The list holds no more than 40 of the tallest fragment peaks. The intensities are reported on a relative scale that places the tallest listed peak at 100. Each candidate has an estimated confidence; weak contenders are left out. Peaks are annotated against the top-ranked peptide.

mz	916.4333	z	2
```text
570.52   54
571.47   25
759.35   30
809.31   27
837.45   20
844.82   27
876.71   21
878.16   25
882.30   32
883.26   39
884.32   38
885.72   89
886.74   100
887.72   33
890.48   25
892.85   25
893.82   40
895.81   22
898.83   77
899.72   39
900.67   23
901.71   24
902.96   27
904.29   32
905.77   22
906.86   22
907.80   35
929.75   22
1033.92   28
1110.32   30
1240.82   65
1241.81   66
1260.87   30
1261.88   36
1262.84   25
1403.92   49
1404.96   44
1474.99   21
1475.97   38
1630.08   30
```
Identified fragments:
mz,ion
809.31,y14²⁺
837.45,y15²⁺
907.80,precursor-H2O²⁺
1240.82,y10
1403.92,y11
1404.96,y11+i
Peptide candidates:
1. SAGAAAYSW[Dioxidation]DEFLNLGK, 30%
2. another sequence or form, 70%
Observed mass: 1830.852 Da

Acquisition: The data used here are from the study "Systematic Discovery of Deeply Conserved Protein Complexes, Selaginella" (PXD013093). Origin (species): Selaginella moellendorffii. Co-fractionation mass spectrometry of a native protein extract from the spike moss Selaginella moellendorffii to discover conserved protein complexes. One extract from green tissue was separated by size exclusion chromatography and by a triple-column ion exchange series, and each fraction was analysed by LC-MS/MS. Sample details: run type: fraction series; material: green tissue; extract: native protein extract, size exclusion chromatography; fraction: SEC fraction 04. Peptides were produced with trypsin as the protease. Which instrument? Orbitrap Fusion Lumos. Expect fragment mass errors of up to 0.5 m/z.